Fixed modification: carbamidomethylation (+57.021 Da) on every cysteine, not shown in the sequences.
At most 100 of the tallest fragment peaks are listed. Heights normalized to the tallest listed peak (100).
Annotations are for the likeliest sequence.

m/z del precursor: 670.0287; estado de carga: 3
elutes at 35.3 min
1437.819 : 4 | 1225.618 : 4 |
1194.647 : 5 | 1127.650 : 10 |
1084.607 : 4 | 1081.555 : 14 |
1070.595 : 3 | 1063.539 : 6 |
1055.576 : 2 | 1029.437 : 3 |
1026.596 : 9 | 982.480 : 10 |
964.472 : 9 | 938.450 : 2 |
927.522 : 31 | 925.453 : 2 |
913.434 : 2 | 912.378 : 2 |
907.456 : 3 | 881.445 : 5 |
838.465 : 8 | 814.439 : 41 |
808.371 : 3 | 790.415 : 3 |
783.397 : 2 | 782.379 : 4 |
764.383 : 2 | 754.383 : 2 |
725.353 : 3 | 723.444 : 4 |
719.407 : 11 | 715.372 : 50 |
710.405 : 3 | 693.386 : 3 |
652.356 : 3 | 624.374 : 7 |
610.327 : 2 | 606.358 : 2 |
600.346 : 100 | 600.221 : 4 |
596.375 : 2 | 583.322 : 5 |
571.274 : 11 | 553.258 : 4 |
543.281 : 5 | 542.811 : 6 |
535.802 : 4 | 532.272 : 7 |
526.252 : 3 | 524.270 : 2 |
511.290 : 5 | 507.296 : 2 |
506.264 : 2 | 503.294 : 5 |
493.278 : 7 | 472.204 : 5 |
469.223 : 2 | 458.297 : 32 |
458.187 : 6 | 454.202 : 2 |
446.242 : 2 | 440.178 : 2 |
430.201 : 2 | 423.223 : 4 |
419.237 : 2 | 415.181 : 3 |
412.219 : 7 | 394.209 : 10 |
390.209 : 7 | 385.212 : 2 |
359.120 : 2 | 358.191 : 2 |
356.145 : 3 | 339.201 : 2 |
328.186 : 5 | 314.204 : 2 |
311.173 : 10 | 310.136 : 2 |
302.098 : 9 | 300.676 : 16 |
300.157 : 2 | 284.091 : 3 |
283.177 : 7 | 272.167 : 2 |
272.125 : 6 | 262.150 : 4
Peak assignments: 262.150 = y2, 390.209 = y3, 503.294 = y4, 600.346 = y5, 300.676 = y5++, 715.372 = y6, 358.191 = y6++, 814.439 = y7, 927.522 = y8, 1026.596 = y9, 1127.650 = y10, 1437.819 = y14, 719.407 = y14++, 272.125 = b3, 458.187 = b5, 571.274 = b6, 725.353 = b8, 782.379 = b9, 881.445 = b10, 982.480 = b11, 1081.555 = b12, 1194.647 = b13, 583.322 = y5-NH3, 710.405 = y14-H2O++, 440.178 = b5-H2O, 553.258 = b6-H2O, 964.472 = b11-H2O, 1063.539 = b12-H2O, 543.281 = a6, 284.091 = int(DGE-H2O), 300.157 = int(GEL), 302.098 = int(DGE), 311.173 = int(PGGV), 328.186 = int(LVD), 339.201 = int(PLQ), 412.219 = int(PGGVT), 415.181 = int(DGEL), 511.290 = int(PGGVTV)
First choice: GVDGELPGGVTVLVDPLQSR
Probability correct: 99%
Mods: none | Elemental formula: C87H146N24O30 | Monoisotopic mass: 2007.0637 Da | Precursor error: +0.3 ppm | Explained intensity: 70%

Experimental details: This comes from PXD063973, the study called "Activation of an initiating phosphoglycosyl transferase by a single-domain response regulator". The sample under study is from Myxococcus xanthus DK 1622. The digestion used trypsin. Instrument: Orbitrap Exploris 480, HCD.